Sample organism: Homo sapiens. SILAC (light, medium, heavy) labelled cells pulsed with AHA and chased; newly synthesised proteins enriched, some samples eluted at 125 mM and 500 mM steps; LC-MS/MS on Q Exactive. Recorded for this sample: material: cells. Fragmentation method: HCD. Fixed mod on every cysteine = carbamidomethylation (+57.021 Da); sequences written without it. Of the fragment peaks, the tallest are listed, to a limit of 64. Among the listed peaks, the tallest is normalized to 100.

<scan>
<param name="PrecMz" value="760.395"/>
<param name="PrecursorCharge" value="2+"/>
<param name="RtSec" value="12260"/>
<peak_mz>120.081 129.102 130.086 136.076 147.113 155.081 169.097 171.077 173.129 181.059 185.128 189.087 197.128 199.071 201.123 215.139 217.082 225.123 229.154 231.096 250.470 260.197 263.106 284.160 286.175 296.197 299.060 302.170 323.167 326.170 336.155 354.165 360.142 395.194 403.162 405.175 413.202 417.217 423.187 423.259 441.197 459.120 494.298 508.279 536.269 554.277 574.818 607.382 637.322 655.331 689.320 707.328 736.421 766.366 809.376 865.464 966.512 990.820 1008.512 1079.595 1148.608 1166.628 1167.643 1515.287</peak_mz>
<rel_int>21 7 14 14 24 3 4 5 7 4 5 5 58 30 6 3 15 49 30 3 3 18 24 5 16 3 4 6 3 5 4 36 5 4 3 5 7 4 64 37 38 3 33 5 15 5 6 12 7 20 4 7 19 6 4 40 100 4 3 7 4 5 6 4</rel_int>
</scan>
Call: (pyro)-QIESLTEELAYLK
Match confidence: confident, 99%
Mods: cyclisation to pyroglutamate on the N-terminus | Molecular formula: C69H110N14O24 | Matched intensity: 81% | Protein match: Keratin, type I cytoskeletal 10 (KRT10, P13645) | Residues: 272-284 | Protein's organism: Homo sapiens | Observed mass: 1518.775 Da
Peak labels: 129.102 y1-H2O, 130.086 y1-NH3, 136.076 immonium Y, 147.113 y1, 173.129 int. SL-CO, 185.128 int. LA, 189.087 int. ES-CO, 197.128 a2, 199.071 int. ES-H2O, 201.123 int. SL, 215.139 int. LT, 217.082 int. ES, 225.123 b2, 231.096 int. TE, 260.197 y2, 284.160 int. SLT-H2O, 302.170 int. SLT, 326.170 a3, 336.155 b3-H2O, 354.165 b3, 360.142 int. TEE, 413.202 a4, 423.187 b4-H2O, 423.259 y3, 441.197 b4, 494.298 y4, 536.269 b5-H2O, 554.277 b5, 574.818 y10-H2O²⁺, 607.382 y5, 637.322 b6-H2O, 655.331 b6, 736.421 y6, 766.366 b7-H2O, 865.464 y7, 966.512 y8, 1079.595 y9, 1148.608 y10-H2O, 1166.628 y10